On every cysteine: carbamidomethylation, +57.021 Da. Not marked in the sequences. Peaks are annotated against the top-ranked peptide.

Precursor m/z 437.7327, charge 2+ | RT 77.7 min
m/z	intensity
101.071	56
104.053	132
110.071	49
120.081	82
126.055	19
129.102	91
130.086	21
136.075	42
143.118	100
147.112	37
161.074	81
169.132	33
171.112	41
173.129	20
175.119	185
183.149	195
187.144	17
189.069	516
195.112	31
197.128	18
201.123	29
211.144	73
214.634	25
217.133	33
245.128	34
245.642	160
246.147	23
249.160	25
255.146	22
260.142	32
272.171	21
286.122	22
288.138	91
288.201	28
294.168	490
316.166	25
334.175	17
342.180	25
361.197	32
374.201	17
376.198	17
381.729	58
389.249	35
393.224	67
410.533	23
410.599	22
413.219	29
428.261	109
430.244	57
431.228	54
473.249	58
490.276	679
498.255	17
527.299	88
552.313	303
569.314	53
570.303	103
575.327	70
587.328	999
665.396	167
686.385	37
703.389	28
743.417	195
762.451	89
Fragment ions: {"y(1)+ +R": 175.119, "y(3)+ +FA": 393.224, "y(4)+ +P": 490.276, "y(4)++": 245.642, "y(5)+ +P": 587.328, "y(5)++": 294.168, "y(7)+ +GV": 743.417, "b(2)+ +MG": 189.069, "b(3)+ +V": 288.138, "y(3)-NH3+": 376.198, "y(4)-NH3+": 473.249, "y(5)-NH3+": 570.303, "a(2)+": 161.074, "a(3)+": 260.142, "VP-CO internal": 169.132, "PP internal": 195.112, "VP internal": 197.128, "PF-CO internal": 217.133, "PF internal": 245.128, "PFA internal": 316.166, "PPF internal": 342.180, "PPFA internal": 413.219, "immonium M": 104.053, "immonium F": 120.081}
Best match: MGVPPFAR
Confidence in the match: 99%
Molecular formula: C40H63N11O9S
Theoretical neutral mass: 873.4531 Da
Intensity explained: 65%
Source protein: Mammalian ependymin-related protein 1 (DPMN_088272, A0A9D4KTT8)
Neutral mass: 873.451 Da

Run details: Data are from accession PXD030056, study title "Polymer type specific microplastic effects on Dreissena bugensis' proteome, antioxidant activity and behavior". The sample comes from Dreissena rostriformis bugensis. Experimental condition: material: digestive gland. The peptides result from digestion with trypsin. Mass spectrometer used: Q Exactive HF-X.